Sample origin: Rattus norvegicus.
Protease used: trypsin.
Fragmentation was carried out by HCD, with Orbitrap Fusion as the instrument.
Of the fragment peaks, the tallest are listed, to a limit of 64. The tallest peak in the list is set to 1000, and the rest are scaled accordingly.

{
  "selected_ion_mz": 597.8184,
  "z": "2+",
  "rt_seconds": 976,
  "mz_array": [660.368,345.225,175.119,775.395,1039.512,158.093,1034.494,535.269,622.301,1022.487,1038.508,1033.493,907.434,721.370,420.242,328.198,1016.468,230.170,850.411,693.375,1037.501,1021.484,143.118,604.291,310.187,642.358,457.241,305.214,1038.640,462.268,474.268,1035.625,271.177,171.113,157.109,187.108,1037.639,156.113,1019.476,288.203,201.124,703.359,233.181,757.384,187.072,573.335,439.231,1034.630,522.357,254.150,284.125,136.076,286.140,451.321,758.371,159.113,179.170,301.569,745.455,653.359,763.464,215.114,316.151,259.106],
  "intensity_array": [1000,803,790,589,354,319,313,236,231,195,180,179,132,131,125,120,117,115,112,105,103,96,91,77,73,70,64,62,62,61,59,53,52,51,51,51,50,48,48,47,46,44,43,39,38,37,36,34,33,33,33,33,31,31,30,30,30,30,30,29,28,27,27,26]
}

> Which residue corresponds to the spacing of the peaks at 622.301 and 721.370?
A gap of 99.069 fits valine (V), residue mass 99.068.

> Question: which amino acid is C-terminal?
R, arginine.

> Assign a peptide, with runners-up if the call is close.
[TMTpro]-DDSVEGLR (high)

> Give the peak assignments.
internal GL-CO = 143.118, y1-H2O = 157.109, y1-NH3 = 158.093, internal SV-CO = 159.113, internal GL = 171.113, y1 = 175.119, internal EG = 187.072, internal SV = 187.108, y2-NH3 = 271.177, internal VEG = 286.140, y2 = 288.203, intact tag = 305.214, internal SVE = 316.151, y3-NH3 = 328.198, y3 = 345.225, b1 = 420.242, y4-NH3 = 457.241, y4 = 474.268, b2 = 535.269, y5 = 573.335, b3-H2O = 604.291, b3 = 622.301, y6-H2O = 642.358, y6 = 660.368, a4 = 693.375, b4-H2O = 703.359, b4 = 721.370, y7-H2O = 757.384, y7-NH3 = 758.371, y7 = 775.395, b5 = 850.411, b6 = 907.434

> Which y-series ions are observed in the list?
y1, y2, y3, y4, y5, y6 and y7.

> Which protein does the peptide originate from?
Vacuolar protein-sorting-associated protein 36 (Vps36, P0C0A2), residues 369 to 376; number of other genes with the same peptide: 1.

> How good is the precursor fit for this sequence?
Using the theoretical m/z of 597.8179, one obtains an error of +0.8 ppm.